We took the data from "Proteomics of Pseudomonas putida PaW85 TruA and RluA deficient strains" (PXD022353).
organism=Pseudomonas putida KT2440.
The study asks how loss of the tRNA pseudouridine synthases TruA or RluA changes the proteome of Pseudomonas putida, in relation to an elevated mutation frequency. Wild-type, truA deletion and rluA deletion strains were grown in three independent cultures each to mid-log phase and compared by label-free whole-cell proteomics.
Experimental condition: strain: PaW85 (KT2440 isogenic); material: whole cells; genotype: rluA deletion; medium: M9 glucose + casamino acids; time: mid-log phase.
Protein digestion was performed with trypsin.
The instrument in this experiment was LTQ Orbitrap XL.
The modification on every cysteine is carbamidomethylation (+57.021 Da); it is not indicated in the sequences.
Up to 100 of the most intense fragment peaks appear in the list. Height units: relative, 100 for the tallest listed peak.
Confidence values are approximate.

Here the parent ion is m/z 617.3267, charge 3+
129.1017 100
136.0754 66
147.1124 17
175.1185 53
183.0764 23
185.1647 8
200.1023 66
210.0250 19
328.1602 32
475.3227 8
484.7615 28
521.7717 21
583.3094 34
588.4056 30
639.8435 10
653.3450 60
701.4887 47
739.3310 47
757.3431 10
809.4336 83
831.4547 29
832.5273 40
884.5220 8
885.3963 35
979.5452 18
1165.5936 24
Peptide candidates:
* AQQMLIGEGLGVAQAAHR, probability 90%
PTMs: none
Formula: C78H132N26O24S
Theoretical neutral mass: 1848.9629 Da
Mass error: -2.5 ppm
Bonds covered: 8 of 17
Protein's organism: Pseudomonas putida
Stretches of unproven order: A1-Q2, M4-L5, G7-E8, G9-L10, G11-V12, A13-H17
Peak labels:
- y1, 175.1185
- y6, 653.3450
- y8, 809.4336
- y10, 979.5452
- y12, 1165.5936
- y12 2+, 583.3094
- y13 2+, 639.8435
- b2, 200.1023
- b3, 328.1602
- b2-NH3, 183.0764
Apparently also in the isolation window: EIRDDQQMMLLLSKK, 3+, precursor 616.66. Ions: y1 147.1124, y4 475.3227, y5 588.4056, y6 701.4887, b6 757.3431, y7 832.5273, b7 885.3963